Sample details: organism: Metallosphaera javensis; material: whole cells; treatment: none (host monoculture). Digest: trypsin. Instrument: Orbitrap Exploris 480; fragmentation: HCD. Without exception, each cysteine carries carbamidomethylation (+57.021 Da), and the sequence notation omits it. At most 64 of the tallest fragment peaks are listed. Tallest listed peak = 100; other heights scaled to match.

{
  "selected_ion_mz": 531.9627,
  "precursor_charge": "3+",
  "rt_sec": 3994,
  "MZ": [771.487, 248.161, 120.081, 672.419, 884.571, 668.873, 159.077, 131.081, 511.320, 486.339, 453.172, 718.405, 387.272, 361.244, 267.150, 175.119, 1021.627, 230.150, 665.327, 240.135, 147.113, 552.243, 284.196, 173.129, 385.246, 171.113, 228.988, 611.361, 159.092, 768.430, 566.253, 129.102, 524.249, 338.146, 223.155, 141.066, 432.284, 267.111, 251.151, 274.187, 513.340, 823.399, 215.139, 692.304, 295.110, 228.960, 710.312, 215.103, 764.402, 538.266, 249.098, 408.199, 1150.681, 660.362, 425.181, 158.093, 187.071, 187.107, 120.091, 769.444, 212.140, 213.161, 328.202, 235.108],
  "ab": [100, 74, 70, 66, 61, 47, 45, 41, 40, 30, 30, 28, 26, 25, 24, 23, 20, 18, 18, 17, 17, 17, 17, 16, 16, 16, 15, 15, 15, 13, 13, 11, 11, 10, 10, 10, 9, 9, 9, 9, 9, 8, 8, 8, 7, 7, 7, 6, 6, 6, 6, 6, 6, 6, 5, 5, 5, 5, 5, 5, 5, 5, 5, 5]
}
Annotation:
- 131.081: a2
- 141.066: b2-H2O
- 158.093: y1-NH3
- 159.077: b2
- 159.092: Imm-W
- 175.119: y1
- 187.071: DA internal
- 187.107: VD-CO internal
- 213.161: IV internal
- 215.103: VD internal
- 223.155: HI-CO internal
- 230.150: a3
- 240.135: b3-H2O
- 249.098: EH-H2O internal
- 251.151: HI internal
- 267.111: EH internal
- 274.187: y2
- 328.202: y5-NH3^2+
- 338.146: AEH internal
- 387.272: y3
- 453.172: DAEH internal
- 486.339: y4
- 511.320: y8^2+
- 611.361: y10^2+
- 660.362: y11-NH3^2+
- 668.873: y11^2+
- 672.419: y5
- 692.304: b7-H2O
- 710.312: b7
- 718.405: y12^2+
- 771.487: y6
- 823.399: b8
- 884.571: y7
- 1021.627: y8
- 1150.681: y9
Suggested sequence: GTVDAEHIVWVLVR
How sure: 0.99
Modifications: none; Chemical formula: C73H116N20O20; Error: -0.8 ppm